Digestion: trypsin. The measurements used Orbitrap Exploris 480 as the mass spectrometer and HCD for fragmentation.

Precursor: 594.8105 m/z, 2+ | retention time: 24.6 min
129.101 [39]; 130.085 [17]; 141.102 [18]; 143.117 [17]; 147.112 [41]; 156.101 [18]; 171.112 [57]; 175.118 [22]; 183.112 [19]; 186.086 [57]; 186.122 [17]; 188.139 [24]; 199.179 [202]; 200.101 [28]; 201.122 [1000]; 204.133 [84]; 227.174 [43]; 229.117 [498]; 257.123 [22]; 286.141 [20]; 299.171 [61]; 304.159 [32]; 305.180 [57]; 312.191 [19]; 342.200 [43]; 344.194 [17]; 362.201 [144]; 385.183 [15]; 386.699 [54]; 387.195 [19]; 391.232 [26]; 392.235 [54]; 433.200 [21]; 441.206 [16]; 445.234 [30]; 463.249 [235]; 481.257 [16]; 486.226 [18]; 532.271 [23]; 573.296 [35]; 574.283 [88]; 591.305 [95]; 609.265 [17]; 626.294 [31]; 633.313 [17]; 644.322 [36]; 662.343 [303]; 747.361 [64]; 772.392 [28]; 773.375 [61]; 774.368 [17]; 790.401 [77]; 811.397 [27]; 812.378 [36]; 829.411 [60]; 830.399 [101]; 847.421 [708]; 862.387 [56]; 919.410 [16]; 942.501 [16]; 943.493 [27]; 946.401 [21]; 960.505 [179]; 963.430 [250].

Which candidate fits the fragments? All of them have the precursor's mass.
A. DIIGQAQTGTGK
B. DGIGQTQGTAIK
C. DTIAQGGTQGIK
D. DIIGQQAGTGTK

A. b and y ion matches: 12 for A, 2 for B, 1 for C and 9 for D.

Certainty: 99%
Fragment ions: 201.122 (a2), 847.421 (y9), 229.117 (b2), 662.343 (y7), 463.249 (y5), 199.179 (II-CO internal), 960.505 (y10), 362.201 (y4), 830.399 (y9-NH3), 591.305 (y6), 574.283 (y6-NH3), 204.133 (y2), 790.401 (y8), 773.375 (y8-NH3), 299.171 (IGQ internal), 829.411 (y9-H2O), 171.112 (IG internal), 186.086 (GQ internal), 305.180 (y3), 386.699 (y8-H2O²⁺), 342.200 (b3), 227.174 (II internal), 147.112 (y1), 129.101 (y1-H2O), 573.296 (y6-H2O), 445.234 (y5-H2O), 200.101 (QA internal), 772.392 (y8-H2O), 257.123 (GQA internal), 130.085 (y1-NH3), 344.194 (y4-H2O), 186.122 (y2-H2O), 143.117 (IG-CO internal), 942.501 (y10-H2O), 385.183 (GQAQ internal)